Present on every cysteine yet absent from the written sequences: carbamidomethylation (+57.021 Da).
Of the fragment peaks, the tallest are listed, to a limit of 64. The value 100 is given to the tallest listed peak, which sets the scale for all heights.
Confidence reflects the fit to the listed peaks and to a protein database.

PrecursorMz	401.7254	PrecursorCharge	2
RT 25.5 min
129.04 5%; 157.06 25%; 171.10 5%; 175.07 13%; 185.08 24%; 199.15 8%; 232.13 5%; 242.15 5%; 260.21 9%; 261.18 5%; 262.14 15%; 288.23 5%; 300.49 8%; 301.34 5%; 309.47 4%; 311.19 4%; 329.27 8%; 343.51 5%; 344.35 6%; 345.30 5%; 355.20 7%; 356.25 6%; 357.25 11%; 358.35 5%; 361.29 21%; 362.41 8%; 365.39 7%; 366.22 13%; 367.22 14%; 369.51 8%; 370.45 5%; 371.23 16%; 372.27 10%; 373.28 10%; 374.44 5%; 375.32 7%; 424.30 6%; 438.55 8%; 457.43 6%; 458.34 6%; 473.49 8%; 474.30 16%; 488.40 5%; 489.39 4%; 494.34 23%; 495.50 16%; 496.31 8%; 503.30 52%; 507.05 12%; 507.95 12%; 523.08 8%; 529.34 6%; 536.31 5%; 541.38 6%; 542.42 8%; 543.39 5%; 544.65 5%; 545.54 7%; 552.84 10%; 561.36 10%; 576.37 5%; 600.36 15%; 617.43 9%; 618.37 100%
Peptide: [Formyl]-AAASLVSR, 0.80; alternatively other, 0.20
Fragment ions:
175.07 → y1
262.14 → y2
361.29 → y3
474.30 → y4
561.36 → y5
171.10 → b2
242.15 → b3
329.27 → b4
541.38 → b6
157.06 → y1-H2O
311.19 → b4-H2O
424.30 → b5-H2O
600.36 → a7

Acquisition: Organisms in this study: Mus musculus and Rattus norvegicus. The sample: material: brain membrane fraction; treatment: affinity purification with anti-NRX1-3; method: Orbitrap Elite, CID top10. Protein cleavage by trypsin. Peptide fragmentation: CID. Fragment masses are of low resolution, good to about 0.5 m/z.